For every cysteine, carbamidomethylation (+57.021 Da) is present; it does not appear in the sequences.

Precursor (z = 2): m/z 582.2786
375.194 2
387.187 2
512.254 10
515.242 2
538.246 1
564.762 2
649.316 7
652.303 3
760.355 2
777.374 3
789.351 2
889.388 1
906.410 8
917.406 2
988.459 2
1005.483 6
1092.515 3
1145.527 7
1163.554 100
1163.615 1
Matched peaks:
- 375.194: y3 +EAR
- 512.254: y4 +H
- 649.316: y5 +H
- 777.374: y6 +Q
- 906.410: y7 +E
- 1005.483: y8 +V
- 1092.515: y9 +S
- 387.187: b4
- 515.242: b5 +Q
- 652.303: b6 +H
- 789.351: b7 +H
- 760.355: y6-17
- 889.388: y7-17
- 988.459: y8-17
- 538.246: y9-17(2+)
- 1163.554: prec
Proposed peptide: ASVEQHHEAR
Confidence: secure, 99%
Runners-up: nothing close
PTMs: none; Theoretical neutral mass: 1162.5479 Da; Bonds covered: 7 of 9; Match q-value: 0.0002; From protein: Rubrerythrin (Amuc_2072, B2UPB0); Protein positions: 125-134; Precursor neutral mass: 1162.543 Da; Termini: one end was not made by the enzyme; Residues the ladder does not order: E8-R10

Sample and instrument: organism=Akkermansia muciniphila ATCC BAA-835. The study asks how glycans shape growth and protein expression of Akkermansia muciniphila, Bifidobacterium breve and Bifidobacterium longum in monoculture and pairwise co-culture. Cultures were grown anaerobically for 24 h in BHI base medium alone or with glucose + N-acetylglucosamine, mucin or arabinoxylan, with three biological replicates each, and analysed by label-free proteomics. Protein cleavage by trypsin. Instrument = timsTOF Pro.